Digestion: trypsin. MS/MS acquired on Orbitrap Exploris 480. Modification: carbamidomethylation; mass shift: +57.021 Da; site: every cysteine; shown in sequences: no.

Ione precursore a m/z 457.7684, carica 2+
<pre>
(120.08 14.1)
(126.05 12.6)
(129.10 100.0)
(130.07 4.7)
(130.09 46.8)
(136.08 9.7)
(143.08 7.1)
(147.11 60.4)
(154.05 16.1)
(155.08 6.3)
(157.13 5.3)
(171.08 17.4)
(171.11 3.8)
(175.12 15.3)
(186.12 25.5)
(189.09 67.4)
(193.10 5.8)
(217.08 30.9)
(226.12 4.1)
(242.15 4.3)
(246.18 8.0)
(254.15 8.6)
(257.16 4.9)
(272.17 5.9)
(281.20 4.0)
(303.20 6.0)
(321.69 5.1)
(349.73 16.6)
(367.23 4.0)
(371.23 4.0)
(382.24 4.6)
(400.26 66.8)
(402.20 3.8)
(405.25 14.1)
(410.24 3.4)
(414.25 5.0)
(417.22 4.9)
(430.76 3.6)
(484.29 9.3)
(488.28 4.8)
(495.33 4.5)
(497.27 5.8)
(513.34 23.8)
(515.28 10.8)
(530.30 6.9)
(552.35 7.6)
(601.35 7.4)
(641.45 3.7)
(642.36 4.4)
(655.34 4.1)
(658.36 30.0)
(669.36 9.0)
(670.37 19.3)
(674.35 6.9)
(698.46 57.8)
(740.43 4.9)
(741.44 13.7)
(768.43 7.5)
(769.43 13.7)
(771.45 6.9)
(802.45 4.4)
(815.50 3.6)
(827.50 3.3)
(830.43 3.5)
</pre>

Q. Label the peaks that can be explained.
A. 147.11 is y1 +K, 246.18 is y2 +V, 303.20 is y3 +G, 400.26 is y4 +P, 513.34 is y5 +L, 698.46 is y7 +GK, 349.73 is y7^2+, 827.50 is y8 +E, 414.25 is y8^2+, 217.08 is b2 +SE, 402.20 is b4 +GK, 515.28 is b5 +L, 669.36 is b7 +PG, 768.43 is b8 +V, 129.10 is y1-18, 130.09 is y1-17, 382.24 is y4-18, 405.25 is y8-18^2+, 497.27 is b5-18, 189.09 is a2, 740.43 is a8, 155.08 is internal PG, 186.12 is internal GK, 254.15 is internal PGV, 367.23 is internal LPGV

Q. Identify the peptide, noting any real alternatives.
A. SEGKLPGVK (0.99)

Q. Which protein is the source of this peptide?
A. Small ribosomal subunit protein uS14 (rpsZ, H9UD84), residues 49 to 57.

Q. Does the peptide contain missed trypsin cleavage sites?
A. 1, located after K4.

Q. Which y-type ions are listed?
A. y1, y2, y3, y4, y5, y7 and y8.

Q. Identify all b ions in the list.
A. b2, b4, b5, b7 and b8.